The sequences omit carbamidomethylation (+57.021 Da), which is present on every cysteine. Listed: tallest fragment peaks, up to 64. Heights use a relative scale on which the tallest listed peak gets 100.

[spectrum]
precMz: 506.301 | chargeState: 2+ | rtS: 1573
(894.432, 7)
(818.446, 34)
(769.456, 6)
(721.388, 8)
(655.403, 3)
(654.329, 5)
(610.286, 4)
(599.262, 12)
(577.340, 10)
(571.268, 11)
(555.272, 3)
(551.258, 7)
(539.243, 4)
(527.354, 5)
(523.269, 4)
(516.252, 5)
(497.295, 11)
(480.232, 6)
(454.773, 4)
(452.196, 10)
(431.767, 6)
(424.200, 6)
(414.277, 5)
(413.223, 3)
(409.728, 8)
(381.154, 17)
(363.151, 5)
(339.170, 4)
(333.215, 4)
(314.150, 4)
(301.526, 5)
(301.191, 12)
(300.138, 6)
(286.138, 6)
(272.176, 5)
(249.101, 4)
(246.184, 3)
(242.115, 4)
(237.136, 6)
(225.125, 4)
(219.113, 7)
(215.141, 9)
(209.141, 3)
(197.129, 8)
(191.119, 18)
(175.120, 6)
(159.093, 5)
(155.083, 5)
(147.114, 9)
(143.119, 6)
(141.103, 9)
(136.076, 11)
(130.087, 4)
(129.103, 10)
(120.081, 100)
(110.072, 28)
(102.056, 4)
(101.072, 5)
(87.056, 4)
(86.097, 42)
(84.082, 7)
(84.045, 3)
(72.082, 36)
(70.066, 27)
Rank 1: ELNQLLGPK [firm, 99%]
Elemental formula: C45H78N12O14 | Share of listed intensity explained: 27% | Bond coverage: 6 of 8 | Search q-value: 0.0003 | Protein match: N-acyl-aromatic-L-amino acid amidohydrolase (carboxylate-forming) (ACY3, Q96HD9) | Protein positions: 95-103 | Species: Homo sapiens | Residues the ladder does not order: E1-L2, G7-P8
Fragment ions: 70.066 is imm P, 84.045 is imm E-H2O, 84.082 is imm K-NH3, 86.097 is imm L/I, 87.056 is imm N, 101.072 is imm Q, 102.056 is a1, 129.103 is y1-H2O, 130.087 is y1-NH3, 147.114 is y1, 215.141 is a2, 225.125 is b2-H2O, 301.191 is y3, 339.170 is b3-H2O, 414.277 is y4, 497.295 is prec-H2O^2+, 527.354 is y5, 655.403 is y6, 769.456 is y7

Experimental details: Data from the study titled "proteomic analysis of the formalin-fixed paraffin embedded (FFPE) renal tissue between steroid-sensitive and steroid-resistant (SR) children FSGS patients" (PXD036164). Sample: Homo sapiens. The sample: material: kidney biopsy, formalin-fixed paraffin-embedded; clinical group: focal segmental glomerulosclerosis (children). The sample was digested using trypsin. Fragmentation was carried out by HCD, with Q Exactive HF as the instrument.